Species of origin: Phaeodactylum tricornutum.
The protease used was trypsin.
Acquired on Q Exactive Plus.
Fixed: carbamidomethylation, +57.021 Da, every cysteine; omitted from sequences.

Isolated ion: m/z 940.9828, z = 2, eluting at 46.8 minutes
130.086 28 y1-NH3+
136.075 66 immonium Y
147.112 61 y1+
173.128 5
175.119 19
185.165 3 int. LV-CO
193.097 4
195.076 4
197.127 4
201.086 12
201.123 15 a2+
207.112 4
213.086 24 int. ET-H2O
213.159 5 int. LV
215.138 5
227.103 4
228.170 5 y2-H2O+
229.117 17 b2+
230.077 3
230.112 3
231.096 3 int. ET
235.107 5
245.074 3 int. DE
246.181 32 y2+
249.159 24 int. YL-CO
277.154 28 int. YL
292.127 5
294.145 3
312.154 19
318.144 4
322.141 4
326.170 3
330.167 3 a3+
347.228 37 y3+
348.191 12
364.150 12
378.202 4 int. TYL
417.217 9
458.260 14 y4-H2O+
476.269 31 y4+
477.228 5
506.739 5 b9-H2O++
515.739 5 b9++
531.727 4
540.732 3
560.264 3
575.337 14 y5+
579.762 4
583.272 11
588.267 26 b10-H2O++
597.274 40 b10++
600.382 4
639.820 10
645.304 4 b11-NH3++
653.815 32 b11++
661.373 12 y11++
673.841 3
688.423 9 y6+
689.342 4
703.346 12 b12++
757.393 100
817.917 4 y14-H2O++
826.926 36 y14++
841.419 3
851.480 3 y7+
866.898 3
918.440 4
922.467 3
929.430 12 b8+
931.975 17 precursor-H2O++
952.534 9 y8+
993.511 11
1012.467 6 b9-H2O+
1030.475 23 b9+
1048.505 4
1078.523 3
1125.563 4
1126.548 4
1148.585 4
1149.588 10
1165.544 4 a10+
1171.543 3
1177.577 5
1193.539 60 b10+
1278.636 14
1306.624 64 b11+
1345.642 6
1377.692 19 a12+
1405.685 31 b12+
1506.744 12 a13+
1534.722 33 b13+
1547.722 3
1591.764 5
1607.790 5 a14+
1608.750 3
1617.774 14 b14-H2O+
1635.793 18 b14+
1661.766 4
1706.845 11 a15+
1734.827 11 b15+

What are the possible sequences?
1) IDESDRNVTYLVETVK | confident

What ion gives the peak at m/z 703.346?
m/z 703.346 represents b12++, namely the first 12 residues (IDESDRNVTYLV), charge 2+.

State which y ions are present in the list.
y1, y2, y3, y4, y5, y6, y7, y8, y11 and y14.

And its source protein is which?
Aminoacyl-transfer RNA synthetases class-II family profile domain-containing protein (PHATRDRAFT_44902, B7FW24), residues 149 to 164.